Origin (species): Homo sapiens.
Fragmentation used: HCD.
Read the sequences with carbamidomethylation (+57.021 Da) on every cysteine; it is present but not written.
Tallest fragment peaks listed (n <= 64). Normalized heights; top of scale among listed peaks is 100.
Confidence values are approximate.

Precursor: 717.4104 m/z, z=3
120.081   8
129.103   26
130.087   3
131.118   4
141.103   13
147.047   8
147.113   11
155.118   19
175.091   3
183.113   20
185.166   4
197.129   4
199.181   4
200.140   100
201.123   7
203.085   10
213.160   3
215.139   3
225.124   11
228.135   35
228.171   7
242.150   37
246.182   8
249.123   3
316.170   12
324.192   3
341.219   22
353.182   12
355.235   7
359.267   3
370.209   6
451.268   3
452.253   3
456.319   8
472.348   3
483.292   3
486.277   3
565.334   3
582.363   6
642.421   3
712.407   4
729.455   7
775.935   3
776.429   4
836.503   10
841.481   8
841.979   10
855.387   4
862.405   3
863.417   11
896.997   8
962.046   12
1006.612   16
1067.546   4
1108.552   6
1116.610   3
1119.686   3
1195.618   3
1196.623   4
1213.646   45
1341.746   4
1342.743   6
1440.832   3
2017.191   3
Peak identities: 147.113 = y1 +K, 246.182 = y2 +V, 359.267 = y3 +L, 472.348 = y4 +L, 729.455 = y6 +QE, 1213.646 = y11, 1341.746 = y12 +K, 841.481 = y15^2+ +LQV, 962.046 = y17^2+ +LQ, 228.135 = b2 +NI, 341.219 = b3 +L, 582.363 = b5 +QL, 129.103 = y1-H2O, 130.087 = y1-NH3, 228.171 = y2-H2O, 1196.623 = y11-NH3, 775.935 = y14-H2O^2+, 776.429 = y14-NH3^2+, 896.997 = y16-NH3^2+, 324.192 = b3-NH3, 451.268 = b4-H2O, 452.253 = b4-NH3, 565.334 = b5-NH3, 200.140 = a2, 185.166 = internal-LV-CO, 213.160 = internal-LV, 242.150 = internal-LQ, 355.235 = internal-ILQ, 370.209 = internal-QLQ, 483.292 = internal-LQLQ, 841.979 = y15^2+ isotope
Suggested sequence: NILQLQVKPSANDQELLVK, near certain, 99%
PTMs: none
Elemental formula: C95H164N26O30
Measured neutral mass: 2149.209 Da